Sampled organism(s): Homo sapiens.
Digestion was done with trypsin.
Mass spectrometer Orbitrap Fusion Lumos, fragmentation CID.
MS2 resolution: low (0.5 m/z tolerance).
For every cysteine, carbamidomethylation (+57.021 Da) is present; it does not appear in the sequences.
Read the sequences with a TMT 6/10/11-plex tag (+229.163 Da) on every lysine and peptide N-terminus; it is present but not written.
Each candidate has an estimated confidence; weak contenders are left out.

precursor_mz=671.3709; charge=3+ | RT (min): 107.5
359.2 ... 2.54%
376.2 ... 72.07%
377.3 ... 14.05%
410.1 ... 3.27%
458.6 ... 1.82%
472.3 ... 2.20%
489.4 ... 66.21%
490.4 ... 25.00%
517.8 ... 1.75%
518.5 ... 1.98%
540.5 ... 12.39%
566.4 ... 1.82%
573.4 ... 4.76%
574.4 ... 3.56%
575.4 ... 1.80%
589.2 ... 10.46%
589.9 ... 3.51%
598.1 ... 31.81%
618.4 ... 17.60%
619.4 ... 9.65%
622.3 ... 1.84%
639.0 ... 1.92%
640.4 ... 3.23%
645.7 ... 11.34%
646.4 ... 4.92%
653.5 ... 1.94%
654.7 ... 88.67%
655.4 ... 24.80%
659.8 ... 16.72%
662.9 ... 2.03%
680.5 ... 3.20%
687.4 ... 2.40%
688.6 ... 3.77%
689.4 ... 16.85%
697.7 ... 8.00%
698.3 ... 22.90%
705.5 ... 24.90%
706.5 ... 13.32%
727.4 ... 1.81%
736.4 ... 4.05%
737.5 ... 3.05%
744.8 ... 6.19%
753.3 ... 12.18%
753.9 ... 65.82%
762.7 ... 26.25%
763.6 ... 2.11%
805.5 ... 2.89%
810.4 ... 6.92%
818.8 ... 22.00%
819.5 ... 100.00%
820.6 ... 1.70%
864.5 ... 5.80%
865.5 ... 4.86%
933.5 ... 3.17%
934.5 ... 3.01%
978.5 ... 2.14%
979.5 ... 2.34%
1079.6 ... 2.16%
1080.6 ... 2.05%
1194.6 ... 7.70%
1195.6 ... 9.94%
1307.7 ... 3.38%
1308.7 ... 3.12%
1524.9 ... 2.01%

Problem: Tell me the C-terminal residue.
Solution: Lysine (K)

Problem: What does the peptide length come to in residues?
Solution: 13 residues long.

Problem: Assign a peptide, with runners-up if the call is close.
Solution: ELTYQNTDLSEIK
Estimated probability: 0.99

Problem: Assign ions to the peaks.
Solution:
y1	376.2
y1+i	377.3
b2	472.3
y2	489.4
y2+i	490.4
b7^2	540.5
b3	573.4
b8^2	598.1
y3	618.4
b9^2	654.7
y4-H2O	687.4
b10^2	698.3
y4	705.5
y4+i	706.5
b4	736.4
b11-H2O^2	753.3
b11^2	762.7
b5	864.5
y6	933.5
b6	978.5
b7	1079.6
b8	1194.6
b9	1307.7
b9+i	1308.7

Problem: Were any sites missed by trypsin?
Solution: Zero missed sites.

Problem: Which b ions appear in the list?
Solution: b2, b3, b4, b5, b6, b7, b8, b9, b10 and b11.